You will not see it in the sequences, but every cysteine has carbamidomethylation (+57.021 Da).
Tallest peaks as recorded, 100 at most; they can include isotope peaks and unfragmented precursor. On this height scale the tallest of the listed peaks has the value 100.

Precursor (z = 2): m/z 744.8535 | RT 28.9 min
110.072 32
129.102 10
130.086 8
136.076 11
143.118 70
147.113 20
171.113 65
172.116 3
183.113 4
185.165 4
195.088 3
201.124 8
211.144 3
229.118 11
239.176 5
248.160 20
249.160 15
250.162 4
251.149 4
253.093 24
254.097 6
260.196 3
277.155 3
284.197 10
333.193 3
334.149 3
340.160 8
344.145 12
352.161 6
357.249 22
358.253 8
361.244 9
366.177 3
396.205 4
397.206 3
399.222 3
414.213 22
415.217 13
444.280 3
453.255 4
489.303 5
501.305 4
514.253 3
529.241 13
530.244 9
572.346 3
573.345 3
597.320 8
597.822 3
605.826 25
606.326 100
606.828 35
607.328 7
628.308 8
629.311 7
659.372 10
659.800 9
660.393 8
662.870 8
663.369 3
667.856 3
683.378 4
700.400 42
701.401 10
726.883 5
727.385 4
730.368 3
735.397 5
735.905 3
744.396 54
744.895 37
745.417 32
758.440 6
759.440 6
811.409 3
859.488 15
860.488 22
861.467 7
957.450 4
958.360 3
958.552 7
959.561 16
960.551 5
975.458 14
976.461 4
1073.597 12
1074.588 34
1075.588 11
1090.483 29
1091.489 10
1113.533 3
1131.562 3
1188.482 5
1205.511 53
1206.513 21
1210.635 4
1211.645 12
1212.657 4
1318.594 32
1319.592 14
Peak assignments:
- y1 +K, 147.113
- y2 +T, 248.160
- y3 +L, 361.244
- y4 +Q, 489.303
- y6 +PN, 700.400
- y8 +S[+27.9949]C, 975.458
- y9 +D, 1090.483
- y10 +D, 1205.511
- y11 +L, 1318.594
- y11 2+, 659.800
- b2 +AV, 171.113
- b3 +L, 284.197
- b4 +D, 399.222
- b5 +D, 514.253
- y1-H2O, 129.102
- y1-NH3, 130.086
- y6-NH3, 683.378
- y8-H2O, 957.450
- y10-NH3, 1188.482
- a2, 143.118
- internal PNQ, 340.160
- internal LDD, 344.145
- b2 M+1, 172.116
- y6 M+1, 701.401
- y8 M+1, 976.461
- y9 M+1, 1091.489
- y10 M+1, 1206.513
- y11 M+1, 1319.592
Sequence: AVLDDS[+27.9949]CPNQLTK
Certainty: 0.45
Next best: AVLDDS[+27.9949]CPNQITK, probability 0.45
These differ only by I and L, which have the same mass.
Neutral mass: 1487.692 Da

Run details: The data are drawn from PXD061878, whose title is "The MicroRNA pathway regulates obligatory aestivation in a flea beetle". The sample was taken from Psylliodes chrysocephalus. Experimental condition: material: whole body, adult females (pool of 4). The digest was prepared with trypsin. Fragmentation: HCD; instrument: Q Exactive.